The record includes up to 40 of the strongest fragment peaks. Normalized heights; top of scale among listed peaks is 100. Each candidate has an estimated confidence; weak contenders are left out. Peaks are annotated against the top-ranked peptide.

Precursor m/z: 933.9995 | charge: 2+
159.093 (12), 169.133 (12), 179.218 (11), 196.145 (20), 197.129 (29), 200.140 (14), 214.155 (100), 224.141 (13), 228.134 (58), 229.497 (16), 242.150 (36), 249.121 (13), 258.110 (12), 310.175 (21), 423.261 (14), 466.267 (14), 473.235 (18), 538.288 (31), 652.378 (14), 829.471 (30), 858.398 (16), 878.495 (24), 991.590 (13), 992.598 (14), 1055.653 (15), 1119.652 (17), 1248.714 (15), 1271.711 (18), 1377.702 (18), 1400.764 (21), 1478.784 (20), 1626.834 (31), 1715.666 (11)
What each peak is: y2 +YK at 310.175, y3 +L at 423.261, y4 +D at 538.288, y7 +NIL at 878.495, y8 +L at 991.590, y9 +Q at 1119.652, y11 +EE at 1377.702, y12 +T at 1478.784, b2 +QI at 242.150, b2-H2O at 224.141, b4-NH3 at 473.235, b7-H2O at 858.398, a2 at 214.155, int(LN-CO) at 200.140, int(LN) at 228.134, int(FT) at 249.121, int(EQ) at 258.110, y8 iso1 at 992.598
Rank 1: QIFTEEQLNILDLYK
P(correct): 0.99
Modified residues: none
Chemical formula: C86H135N19O27
Calculated monoisotopic mass: 1865.9775 Da
Explained intensity: 63%
Bonds covered: 9 of 14
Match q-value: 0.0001

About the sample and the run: Conditions of this sample: organism: Plasmodium falciparum; strain: NF54; extract: streptavidin pull-down of biotinylated proteins; method: nanoLC-MS/MS Orbitrap Exploris 480 DDA positive mode. Digestion enzyme: trypsin. Note that fragmentation was by HCD.